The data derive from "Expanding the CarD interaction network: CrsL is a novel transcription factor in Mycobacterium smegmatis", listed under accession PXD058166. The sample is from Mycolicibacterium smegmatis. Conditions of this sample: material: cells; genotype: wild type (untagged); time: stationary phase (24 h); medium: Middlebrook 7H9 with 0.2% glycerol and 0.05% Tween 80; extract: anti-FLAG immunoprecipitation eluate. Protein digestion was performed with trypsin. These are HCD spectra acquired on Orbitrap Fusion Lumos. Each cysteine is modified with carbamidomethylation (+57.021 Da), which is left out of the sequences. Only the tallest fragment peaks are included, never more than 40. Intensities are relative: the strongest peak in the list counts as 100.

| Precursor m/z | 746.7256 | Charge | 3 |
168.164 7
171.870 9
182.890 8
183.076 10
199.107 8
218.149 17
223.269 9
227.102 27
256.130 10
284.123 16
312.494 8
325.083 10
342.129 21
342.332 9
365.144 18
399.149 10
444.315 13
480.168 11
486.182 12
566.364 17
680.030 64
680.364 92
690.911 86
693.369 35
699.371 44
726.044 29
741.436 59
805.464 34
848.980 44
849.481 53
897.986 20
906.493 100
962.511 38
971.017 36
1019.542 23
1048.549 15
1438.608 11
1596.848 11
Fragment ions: {"y(2)": 218.149, "y(4)": 444.315, "y(13)^2+": 690.911, "y(14)^2+": 741.436, "y(15)^2+": 805.464, "y(16)^2+": 848.980, "y(17)^2+": 906.493, "y(18)^2+": 971.017, "y(19)^2+": 1019.542, "y(19)^3+": 680.030, "y(17)-NH3^2+": 897.986, "b(2)-H2O": 183.076, "int TP": 199.107, "int PE": 227.102, "int GPE": 284.123, "int PED": 342.129, "int GPED": 399.149, "y(19)^3+ M+1": 680.364, "y(16)^2+ M+1": 849.481}
First choice: [Acetyl]-TGPEDSQTPSRPISVAELLAK
Conf.: 0.90
PTMs: acetylation on the N-terminus
Elemental formula: C96H160N26O35
Precursor mass error: +0.5 ppm
Share of listed intensity explained: 70%
Cleavages seen: 9 of 20
From protein: Transmembrane protein (MSMEI_0917, I7FXB8)